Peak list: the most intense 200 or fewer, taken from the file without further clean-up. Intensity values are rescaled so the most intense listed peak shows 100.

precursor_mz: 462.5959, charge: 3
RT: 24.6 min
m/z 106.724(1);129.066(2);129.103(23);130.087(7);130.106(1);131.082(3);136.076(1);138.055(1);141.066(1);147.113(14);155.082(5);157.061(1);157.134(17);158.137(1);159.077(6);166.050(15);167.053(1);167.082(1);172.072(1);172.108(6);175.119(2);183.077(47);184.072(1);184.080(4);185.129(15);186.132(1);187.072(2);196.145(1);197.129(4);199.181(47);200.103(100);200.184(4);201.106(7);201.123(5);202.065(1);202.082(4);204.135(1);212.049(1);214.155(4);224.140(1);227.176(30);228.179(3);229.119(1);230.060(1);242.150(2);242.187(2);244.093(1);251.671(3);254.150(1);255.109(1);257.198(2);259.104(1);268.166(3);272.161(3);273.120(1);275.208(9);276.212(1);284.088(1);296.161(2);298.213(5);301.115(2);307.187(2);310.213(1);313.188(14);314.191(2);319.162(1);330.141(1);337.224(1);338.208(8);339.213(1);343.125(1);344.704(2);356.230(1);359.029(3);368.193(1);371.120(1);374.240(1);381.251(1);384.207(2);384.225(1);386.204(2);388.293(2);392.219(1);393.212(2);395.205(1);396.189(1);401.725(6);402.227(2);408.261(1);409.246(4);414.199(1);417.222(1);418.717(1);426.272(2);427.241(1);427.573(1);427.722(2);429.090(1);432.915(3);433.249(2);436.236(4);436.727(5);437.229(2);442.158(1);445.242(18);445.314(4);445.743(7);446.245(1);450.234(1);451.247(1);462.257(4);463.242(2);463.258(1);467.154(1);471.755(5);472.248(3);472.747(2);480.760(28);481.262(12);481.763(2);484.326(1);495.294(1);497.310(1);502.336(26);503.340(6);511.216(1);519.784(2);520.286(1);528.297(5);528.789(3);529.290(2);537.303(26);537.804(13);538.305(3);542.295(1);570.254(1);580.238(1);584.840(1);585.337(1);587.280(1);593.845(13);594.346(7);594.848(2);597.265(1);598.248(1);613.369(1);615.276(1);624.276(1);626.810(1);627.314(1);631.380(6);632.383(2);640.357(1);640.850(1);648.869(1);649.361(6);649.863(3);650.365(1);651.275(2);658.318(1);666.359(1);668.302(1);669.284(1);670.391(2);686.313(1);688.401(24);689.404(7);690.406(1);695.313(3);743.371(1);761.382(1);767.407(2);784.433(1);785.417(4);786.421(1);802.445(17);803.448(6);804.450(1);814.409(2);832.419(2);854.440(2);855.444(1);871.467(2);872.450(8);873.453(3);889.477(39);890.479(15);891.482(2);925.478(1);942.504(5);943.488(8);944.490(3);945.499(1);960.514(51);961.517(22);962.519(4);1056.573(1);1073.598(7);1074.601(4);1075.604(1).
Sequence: AQILASNGEGGLKK [0.99]
Elemental formula: C59H104N18O20
Error: -1.1 ppm
Cleavages seen: 12 of 13
Protein: Glycosyltransferase (SMUL_2093, A0AA86APP2)
Location: 149-162
Protein's organism: Sulfurospirillum multivorans
Order taken from the database: A1-Q2
Peaks accounted for: 147.113: y_1 +K, 275.208: y_2 +K, 388.293: y_3 +L, 445.314: y_4 +G, 502.336: y_5 +G, 251.671: y_5++, 631.380: y_6 +E, 688.401: y_7 +G, 344.704: y_7++, 802.445: y_8 +N, 401.725: y_8++, 889.477: y_9 +S, 445.242: y_9++, 960.514: y_10 +A, 480.760: y_10++, 1073.598: y_11 +L, 537.303: y_11++, 593.845: y_12++ +I, 200.103: b_2 +AQ, 313.188: b_3 +I, 426.272: b_4 +L, 497.310: b_5 +A, 129.103: y_1-H2O, 130.087: y_1-NH3, 257.198: y_2-H2O, 613.369: y_6-H2O, 307.187: y_6-H2O++, 670.391: y_7-H2O, 784.433: y_8-H2O, 785.417: y_8-NH3, 393.212: y_8-NH3++, 871.467: y_9-H2O, 872.450: y_9-NH3, 436.236: y_9-H2O++, 436.727: y_9-NH3++, 942.504: y_10-H2O, 943.488: y_10-NH3, 471.755: y_10-H2O++, 472.248: y_10-NH3++, 1056.573: y_11-NH3, 528.297: y_11-H2O++, 528.789: y_11-NH3++, 584.840: y_12-H2O++, 585.337: y_12-NH3++, 648.869: y_13-H2O++, 649.361: y_13-NH3++, 183.077: b_2-NH3, 296.161: b_3-NH3, 408.261: b_4-H2O, 409.246: b_4-NH3, 172.108: a_2, 131.082: int. AS-CO, 141.066: int. AS-H2O, 157.134: int. LA-CO, 159.077: int. AS, 172.072: int. NG, 184.072: int. SN-H2O, 185.129: int. LA, 187.072: int. GE, 199.181: int. IL-CO, 202.082: int. SN, 214.155: int. QI-CO, 227.176: int. IL, 242.150: int. QI, 242.187: int. LK, 244.093: int. GEG, 254.150: int. LAS-H2O, 255.109: int. ASN-H2O, 259.104: int. SNG, 272.161: int. LAS, 273.120: int. ASN, 298.213: int. ILA, 301.115: int. NGE, 330.141: int. ASNG, 356.230: int. GGLK, 386.204: int. LASN, 130.106: y_1-H2O iso1, 158.137: int. LA-CO iso1, 184.080: b_2-NH3 iso1, 186.132: int. LA iso1, 200.184: int. IL-CO iso1, 201.106: b_2 iso1, 228.179: int. IL iso1, 276.212: y_2 iso1, 314.191: b_3 iso1, 402.227: y_8++ iso1, 437.229: y_9-NH3++ iso1, 445.743: y_9++ iso1, 446.245: y_9++ iso2, 472.747: y_10-NH3++ iso1, 481.262: y_10++ iso1, 481.763: y_10++ iso2, 503.340: y_5 iso1, 529.290: y_11-NH3++ iso1, 537.804: y_11++ iso1, 538.305: y_11++ iso2, 594.346: y_12++ iso1, 594.848: y_12++ iso2, 632.383: y_6 iso1, 649.863: y_13-NH3++ iso1, 650.365: y_13-NH3++ iso2, 689.404: y_7 iso1, 690.406: y_7 iso2, 786.421: y_8-NH3 iso1, 803.448: y_8 iso1, 804.450: y_8 iso2, 873.453: y_9-NH3 iso1, 890.479: y_9 iso1, 891.482: y_9 iso2, 944.490: y_10-NH3 iso1, 945.499: y_10-NH3 iso2, 961.517: y_10 iso1, 962.519: y_10 iso2, 1074.601: y_11 iso1, 1075.604: y_11 iso2

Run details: The study's record names Sulfurospirillum multivorans and Sulfurospirillum cavolei NBRC 109482. Recorded for this sample: material: cells; extract: crude extract, short SDS gel cleanup. The enzyme used for digestion was trypsin. Data were collected with HCD fragmentation on Orbitrap Fusion.